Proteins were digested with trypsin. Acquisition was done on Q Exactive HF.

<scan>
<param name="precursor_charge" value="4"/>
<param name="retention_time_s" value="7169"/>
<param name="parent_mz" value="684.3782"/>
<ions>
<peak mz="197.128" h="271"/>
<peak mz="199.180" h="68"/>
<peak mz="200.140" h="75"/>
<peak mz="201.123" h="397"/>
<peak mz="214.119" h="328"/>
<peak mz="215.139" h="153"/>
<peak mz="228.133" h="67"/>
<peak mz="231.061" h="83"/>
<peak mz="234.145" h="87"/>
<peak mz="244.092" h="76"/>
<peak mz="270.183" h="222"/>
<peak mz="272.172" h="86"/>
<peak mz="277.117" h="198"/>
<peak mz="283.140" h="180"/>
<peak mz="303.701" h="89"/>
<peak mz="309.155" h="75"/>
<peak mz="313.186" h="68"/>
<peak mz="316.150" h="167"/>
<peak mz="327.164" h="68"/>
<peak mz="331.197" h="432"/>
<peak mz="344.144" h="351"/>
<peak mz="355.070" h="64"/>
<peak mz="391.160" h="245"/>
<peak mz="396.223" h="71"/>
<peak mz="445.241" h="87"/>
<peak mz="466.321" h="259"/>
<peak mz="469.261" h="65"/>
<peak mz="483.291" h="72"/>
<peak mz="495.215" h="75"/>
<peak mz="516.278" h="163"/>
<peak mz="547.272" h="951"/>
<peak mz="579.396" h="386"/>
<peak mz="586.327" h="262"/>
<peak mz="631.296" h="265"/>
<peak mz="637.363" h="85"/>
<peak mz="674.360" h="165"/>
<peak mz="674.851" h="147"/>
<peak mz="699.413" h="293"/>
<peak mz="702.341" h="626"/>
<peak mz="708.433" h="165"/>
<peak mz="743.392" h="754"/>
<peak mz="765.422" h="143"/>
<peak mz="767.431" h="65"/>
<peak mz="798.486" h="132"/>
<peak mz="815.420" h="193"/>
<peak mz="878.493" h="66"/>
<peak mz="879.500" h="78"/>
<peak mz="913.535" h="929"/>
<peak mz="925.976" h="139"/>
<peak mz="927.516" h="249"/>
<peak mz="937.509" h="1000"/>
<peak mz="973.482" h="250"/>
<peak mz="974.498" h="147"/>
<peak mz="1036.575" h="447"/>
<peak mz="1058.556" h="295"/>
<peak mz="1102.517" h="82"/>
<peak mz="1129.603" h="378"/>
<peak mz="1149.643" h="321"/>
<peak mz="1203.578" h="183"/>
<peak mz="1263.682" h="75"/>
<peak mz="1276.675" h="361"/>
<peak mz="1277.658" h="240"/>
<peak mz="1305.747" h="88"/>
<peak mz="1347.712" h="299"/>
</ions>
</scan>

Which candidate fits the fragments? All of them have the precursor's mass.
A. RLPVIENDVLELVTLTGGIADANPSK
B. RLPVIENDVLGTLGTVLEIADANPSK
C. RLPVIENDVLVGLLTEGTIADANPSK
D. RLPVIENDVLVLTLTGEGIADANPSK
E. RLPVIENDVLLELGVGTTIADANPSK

Choice C (RLPVIENDVLVGLLTEGTIADANPSK).

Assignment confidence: 0.99
What each peak is: 937.509 b8, 702.341 y7, 1036.575 b9, 331.197 y3, 579.396 b5, 214.119 y4-H2O++, 1149.643 b10, 631.296 y6, 466.321 b4, 973.482 y10, 815.420 y8, 1203.578 y12, 283.140 internal ANP, 316.150 y6++, 708.433 b6, 516.278 y5, 1305.747 b12, 234.145 y2, 445.241 y4, 1102.517 y11, 313.186 y3-H2O, 469.261 b8++
Further peaks fit a co-eluting peptide: TVFENIAFAMEVIGEKPR, charge 3, m/z 684.36; its peaks: 201.123 b2, 272.172 y2, 586.327 y5, 699.413 y6, 798.486 y7, 927.516 y8, 1058.556 y9, 1129.603 y10, 1276.675 y11, 1347.712 y12